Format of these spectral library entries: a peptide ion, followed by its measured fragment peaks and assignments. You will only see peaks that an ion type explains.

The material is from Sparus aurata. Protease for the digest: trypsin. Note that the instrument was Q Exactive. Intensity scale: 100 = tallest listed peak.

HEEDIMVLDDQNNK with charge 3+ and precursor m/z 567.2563
(129.102, 71) [y1-H2O]
(130.085, 27) [y1-NH3]
(147.112, 45) [y1]
(267.107, 31) [b2]
(375.196, 22) [y3]
(511.175, 66) [b4]
(596.262, 29) [a5]
(618.280, 28) [y5]
(624.258, 100) [b5]
(733.306, 70) [y6]
(755.297, 88) [b6]
(846.389, 57) [y7]
(854.365, 31) [b7]
Conf.: 99%

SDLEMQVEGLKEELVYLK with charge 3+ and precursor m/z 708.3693
(147.112, 67) [y1]
(175.070, 59) [a2]
(201.122, 43) [int. DL-CO]
(203.065, 94) [b2]
(215.137, 41) [int. LE-CO]
(229.117, 21) [int. DL]
(243.132, 71) [int. LE]
(260.104, 61) [int. MQ]
(260.195, 57) [y2]
(316.148, 56) [b3]
(371.135, 29) [int. EMQ-H2O]
(389.146, 24) [int. EMQ]
(423.257, 65) [y3]
(445.190, 26) [b4]
(710.404, 37) [y12^2]
(765.922, 43) [y13-NH3^2]
(774.432, 30) [y13^2]
(839.952, 100) [y14^2]
(893.492, 32) [y7]
(895.467, 25) [y15-H2O^2]
(904.472, 59) [y15^2]
(961.014, 24) [y16^2]
(1021.586, 30) [y8]
(1191.691, 38) [y10]
(1320.734, 41) [y11]
Conf.: 99%

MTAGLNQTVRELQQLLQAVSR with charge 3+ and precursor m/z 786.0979
(175.118, 23) [y1]
(201.123, 21) [int. TV]
(205.100, 35) [a2]
(215.084, 39) [b2-H2O]
(230.112, 14) [int. QT]
(233.095, 32) [b2]
(242.148, 14) [int. LQ]
(286.121, 19) [b3-H2O]
(432.256, 20) [y4]
(560.312, 31) [y5]
(673.396, 56) [y6]
(720.914, 18) [y12^2]
(820.971, 35) [y14^2]
(876.483, 14) [y15-NH3^2]
(885.003, 28) [y15^2]
(914.538, 32) [y8]
(933.510, 17) [y16-NH3^2]
(942.023, 87) [y16^2]
(998.562, 22) [y17^2]
(1027.076, 77) [y18^2]
(1042.597, 16) [y9]
(1054.089, 18) [y19-NH3^2]
(1062.594, 100) [y19^2]
(1113.120, 45) [y20^2]
Conf.: 99%

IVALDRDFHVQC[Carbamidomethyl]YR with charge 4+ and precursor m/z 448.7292
(136.075, 31) [imm Y]
(175.118, 54) [y1]
(185.164, 78) [a2]
(431.701, 25) [y6^2]
(498.211, 35) [y3]
(505.236, 33) [y7^2]
(527.250, 56) [y12^3]
(560.274, 29) [y13^3]
(626.269, 100) [y4]
(725.336, 100) [y5]
(754.853, 30) [y11^2]
(755.355, 33) [y11^2 isotope]
(790.371, 49) [y12^2]
Conf.: 99%